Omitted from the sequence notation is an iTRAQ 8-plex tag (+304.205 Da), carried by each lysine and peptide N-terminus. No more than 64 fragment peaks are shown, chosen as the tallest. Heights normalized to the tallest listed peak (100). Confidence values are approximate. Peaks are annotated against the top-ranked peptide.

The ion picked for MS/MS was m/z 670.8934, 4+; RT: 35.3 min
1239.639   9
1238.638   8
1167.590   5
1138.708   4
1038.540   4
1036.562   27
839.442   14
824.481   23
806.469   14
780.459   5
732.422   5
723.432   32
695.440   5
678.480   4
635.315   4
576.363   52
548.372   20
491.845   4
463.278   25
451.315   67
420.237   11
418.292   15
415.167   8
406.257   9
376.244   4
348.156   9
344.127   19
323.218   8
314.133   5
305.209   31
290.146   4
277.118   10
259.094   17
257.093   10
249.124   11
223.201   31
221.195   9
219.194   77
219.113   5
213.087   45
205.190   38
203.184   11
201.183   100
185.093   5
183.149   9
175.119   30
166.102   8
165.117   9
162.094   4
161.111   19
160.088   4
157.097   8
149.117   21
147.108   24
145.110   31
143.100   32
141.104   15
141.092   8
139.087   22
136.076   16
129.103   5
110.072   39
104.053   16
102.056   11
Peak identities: y1 = 451.315, b3 = 576.363, b4 = 723.432, tag ion = 305.209, b7 = 1036.562, b2 = 463.278, b5 = 824.481, a3 = 548.372, int(PDM) = 344.127, immonium M = 104.053, b5-H2O = 806.469, immonium E = 102.056, b9 iso1 = 1239.639, int(AFE) = 348.156, b1 = 406.257, b9 = 1238.638, a4 = 695.440, int(TPD) = 314.133, b8 = 1167.590, y3²⁺ = 491.845
Call: TGLFTPDMAFEAIVKK
Match probability: 99%
Formula: C103[13C]21H202N27[15N]3O32S | Calculated monoisotopic mass: 2679.5438 Da | Mass error: +0.3 ppm | Bonds covered: 10 of 15 | Precursor neutral mass: 2679.544 Da

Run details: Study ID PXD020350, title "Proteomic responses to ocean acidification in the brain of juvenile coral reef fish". The material is from Acanthochromis polyacanthus. The sample: material: whole brain; time: juvenile, 5 weeks old; extract: protein, tryptic peptides, SCX fractionated; mixed channels: control and elevated CO2 (short-term, long-term, inter-generational) for sensitive and tolerant parental phenotypes. The digesting enzyme was trypsin. Recorded on Q Exactive HF.